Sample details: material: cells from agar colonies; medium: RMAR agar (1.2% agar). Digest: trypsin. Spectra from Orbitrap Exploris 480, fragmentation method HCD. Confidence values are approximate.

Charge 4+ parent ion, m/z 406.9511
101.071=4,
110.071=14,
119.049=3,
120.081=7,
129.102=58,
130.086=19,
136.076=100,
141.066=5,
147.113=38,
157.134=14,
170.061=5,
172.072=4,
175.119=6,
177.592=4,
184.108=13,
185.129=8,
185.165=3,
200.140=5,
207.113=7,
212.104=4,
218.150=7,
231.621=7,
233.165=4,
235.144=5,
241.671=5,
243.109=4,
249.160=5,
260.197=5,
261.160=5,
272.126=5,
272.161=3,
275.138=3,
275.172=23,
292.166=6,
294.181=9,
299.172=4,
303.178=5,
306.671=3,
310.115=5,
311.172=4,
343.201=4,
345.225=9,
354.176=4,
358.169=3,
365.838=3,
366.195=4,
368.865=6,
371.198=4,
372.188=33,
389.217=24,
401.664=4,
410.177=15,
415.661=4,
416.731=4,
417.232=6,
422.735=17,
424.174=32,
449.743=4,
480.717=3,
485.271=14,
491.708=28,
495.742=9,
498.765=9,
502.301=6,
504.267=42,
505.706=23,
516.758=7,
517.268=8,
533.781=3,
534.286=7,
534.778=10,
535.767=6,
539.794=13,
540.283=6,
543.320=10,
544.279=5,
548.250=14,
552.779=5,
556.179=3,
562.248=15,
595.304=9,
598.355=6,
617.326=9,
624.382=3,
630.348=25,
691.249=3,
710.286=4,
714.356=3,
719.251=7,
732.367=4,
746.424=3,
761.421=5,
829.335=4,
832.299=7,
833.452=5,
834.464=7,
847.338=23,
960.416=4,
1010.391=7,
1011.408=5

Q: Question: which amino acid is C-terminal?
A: Lysine, written K.

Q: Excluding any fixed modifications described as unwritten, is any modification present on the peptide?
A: Nope.

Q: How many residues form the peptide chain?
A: Its length is 14 residues.

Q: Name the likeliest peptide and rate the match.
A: YKDMGDHYLLNGAK [0.99]

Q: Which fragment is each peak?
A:
ion	m/z
y1	147.113
y2	218.150
y3	275.172
y4	389.217
y5	502.301
y10++	544.279
b2	292.166
b6	710.286
b7	847.338
b7++	424.174
b8++	505.706
b9++	562.248
y1-H2O	129.102
y1-NH3	130.086
y2-H2O	200.140
y4-NH3	372.188
y5-NH3	485.271
y6-NH3	598.355
y7-NH3	761.421
y8-NH3++	449.743
y10-NH3++	535.767
b2-NH3	275.138
b7-H2O	829.335
b7-NH3++	415.661
int. NG	172.072
int. NGA	243.109
int. GDH	310.115
imm H	110.071
imm Y	136.076